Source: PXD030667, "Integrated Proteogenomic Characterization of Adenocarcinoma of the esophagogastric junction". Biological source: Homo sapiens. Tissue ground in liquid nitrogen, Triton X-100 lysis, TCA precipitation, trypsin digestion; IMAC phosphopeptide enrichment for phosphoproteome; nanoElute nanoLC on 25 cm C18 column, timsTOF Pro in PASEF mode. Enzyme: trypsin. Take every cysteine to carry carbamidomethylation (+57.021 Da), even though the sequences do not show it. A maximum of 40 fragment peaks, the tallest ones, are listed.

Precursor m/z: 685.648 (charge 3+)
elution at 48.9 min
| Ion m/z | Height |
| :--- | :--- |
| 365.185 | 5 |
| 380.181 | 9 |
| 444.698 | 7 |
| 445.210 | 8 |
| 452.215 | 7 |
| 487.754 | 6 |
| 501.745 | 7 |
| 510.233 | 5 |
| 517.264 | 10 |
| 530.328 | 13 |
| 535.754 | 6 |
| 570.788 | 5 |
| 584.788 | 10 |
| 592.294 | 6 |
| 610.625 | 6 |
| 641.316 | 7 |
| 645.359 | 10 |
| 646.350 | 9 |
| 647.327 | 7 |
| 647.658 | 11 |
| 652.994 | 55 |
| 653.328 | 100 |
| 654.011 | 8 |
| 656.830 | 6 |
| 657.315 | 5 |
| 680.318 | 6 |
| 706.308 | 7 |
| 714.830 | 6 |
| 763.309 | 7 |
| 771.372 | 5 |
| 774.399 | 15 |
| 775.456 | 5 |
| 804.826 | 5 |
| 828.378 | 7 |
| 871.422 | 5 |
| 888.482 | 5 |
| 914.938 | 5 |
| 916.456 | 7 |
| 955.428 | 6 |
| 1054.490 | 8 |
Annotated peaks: 530.328 is y4, 645.359 is y5 +D, 774.399 is y6 +E, 1054.490 is y8 +S[Phospho]L, 706.308 is y11^2 +DEI, 380.181 is b6^2, 444.698 is b7^2 +E, 763.309 is b12^2, 914.938 is y15-H3PO4^2, 955.428 is y15-NH3^2, 535.754 is b9-H3PO4^2, 592.294 is b10-H3PO4^2, 656.830 is b11-H3PO4^2, 652.994 is precursor-H3PO4^3, 653.328 is precursor-H3PO4^3+i
Call: KEEKEDEIS[Phospho]LEDLIER, almost certain
Mods: phosphorylation on S9
Elemental formula: C83H140N21O37P
Theoretical neutral mass: 2053.9457 Da
Share of listed intensity explained: 61%
Backbone bonds with an ion: 7 of 15
From protein: Zinc finger CCCH domain-containing protein 15 (ZC3H15, Q8WU90)
Species: Homo sapiens